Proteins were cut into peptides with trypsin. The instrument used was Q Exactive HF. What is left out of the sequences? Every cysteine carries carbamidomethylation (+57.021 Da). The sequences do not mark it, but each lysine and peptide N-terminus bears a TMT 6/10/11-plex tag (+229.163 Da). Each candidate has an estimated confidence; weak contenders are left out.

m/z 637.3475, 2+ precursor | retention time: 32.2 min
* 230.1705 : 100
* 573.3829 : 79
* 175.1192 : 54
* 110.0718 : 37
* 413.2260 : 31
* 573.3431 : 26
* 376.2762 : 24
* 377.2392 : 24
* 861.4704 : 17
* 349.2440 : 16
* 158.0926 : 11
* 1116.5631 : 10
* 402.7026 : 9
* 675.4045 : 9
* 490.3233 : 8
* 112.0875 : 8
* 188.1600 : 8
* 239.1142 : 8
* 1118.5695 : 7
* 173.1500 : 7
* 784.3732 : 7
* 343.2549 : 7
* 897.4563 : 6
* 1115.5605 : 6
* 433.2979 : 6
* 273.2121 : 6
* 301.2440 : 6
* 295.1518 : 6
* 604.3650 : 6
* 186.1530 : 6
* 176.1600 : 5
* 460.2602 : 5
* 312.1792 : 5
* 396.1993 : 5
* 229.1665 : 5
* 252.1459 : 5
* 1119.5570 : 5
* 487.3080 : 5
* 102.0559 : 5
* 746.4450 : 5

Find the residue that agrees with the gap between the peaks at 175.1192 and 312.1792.
Subtraction gives 137.0600, which matches the residue mass of histidine (H) (137.0589).

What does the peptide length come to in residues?
Residue count: 10.

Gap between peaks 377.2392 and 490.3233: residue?
A gap of 113.0841 fits leucine or isoleucine (L/I), residue mass 113.0841.

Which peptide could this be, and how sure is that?
1. FIGGAADTHR (almost certain)

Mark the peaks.
H immonium = 110.0718; R-NH3 immonium = 112.0875; y1-NH3 = 158.0926; y1 = 175.1192; cleaved tag = 230.1705; TH internal = 239.1142; y2-NH3 = 295.1518; y2 = 312.1792; a1 = 349.2440; b1 = 377.2392; y3-NH3 = 396.1993; y3 = 413.2260; b2 = 490.3233; b4 = 604.3650; b5 = 675.4045; b6 = 746.4450; y8 = 784.3732; b7 = 861.4704; y9 = 897.4563

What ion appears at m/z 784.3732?
m/z 784.3732 is assigned as y8, that is, the last 8 residues (GGAADTHR), charge 1+.

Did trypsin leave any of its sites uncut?
Count: 0.

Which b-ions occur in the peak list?
b1, b2, b4, b5, b6 and b7.

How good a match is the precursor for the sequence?
The calculated m/z equals 637.3462; accordingly, the error equals +2.1 ppm.